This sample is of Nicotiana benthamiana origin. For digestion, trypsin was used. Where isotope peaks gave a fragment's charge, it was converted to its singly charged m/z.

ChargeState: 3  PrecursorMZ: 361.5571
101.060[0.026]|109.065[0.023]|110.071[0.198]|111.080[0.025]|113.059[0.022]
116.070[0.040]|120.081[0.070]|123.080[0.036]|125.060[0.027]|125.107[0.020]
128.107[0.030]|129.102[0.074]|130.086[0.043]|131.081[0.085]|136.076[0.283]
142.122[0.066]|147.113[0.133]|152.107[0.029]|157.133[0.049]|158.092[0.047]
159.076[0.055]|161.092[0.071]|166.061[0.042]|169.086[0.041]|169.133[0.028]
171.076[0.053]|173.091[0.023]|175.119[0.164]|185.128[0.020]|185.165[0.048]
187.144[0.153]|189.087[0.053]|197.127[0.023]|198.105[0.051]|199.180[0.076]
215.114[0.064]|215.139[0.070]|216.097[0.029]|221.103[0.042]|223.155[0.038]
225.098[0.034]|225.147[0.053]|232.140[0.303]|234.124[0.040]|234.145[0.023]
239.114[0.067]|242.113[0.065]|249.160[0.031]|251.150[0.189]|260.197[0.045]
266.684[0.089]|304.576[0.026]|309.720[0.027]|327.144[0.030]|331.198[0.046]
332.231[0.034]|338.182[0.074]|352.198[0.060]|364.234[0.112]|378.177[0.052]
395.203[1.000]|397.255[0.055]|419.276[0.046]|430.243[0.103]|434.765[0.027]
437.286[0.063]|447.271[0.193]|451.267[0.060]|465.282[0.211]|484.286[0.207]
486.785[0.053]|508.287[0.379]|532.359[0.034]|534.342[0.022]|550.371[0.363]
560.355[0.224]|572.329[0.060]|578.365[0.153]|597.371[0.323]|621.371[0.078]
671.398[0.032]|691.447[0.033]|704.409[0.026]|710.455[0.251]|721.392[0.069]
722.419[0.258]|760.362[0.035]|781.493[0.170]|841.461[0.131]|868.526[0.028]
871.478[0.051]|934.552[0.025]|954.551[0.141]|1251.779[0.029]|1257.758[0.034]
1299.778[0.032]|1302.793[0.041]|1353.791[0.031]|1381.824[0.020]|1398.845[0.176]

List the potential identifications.
LTSAILSHLK
Confidence: 99%

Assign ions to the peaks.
[(147.113, "y1"), (260.197, "y2"), (397.255, "y3"), (484.286, "y4"), (597.371, "y5"), (710.455, "y6"), (781.493, "y7"), (868.526, "y8"), (434.765, "y8(2+)"), (215.139, "b2"), (129.102, "y1-H2O"), (130.086, "y1-NH3"), (197.127, "b2-H2O"), (187.144, "a2"), (110.071, "imm. H")]

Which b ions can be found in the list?
b2.

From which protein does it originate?
Uncharacterized protein LOC104243908 (LOC104243908, A0A1U7YFB0, Nicotiana sylvestris), residues 180 to 189; it is shared, with other genes numbering 1.

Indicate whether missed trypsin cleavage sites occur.
No missed sites.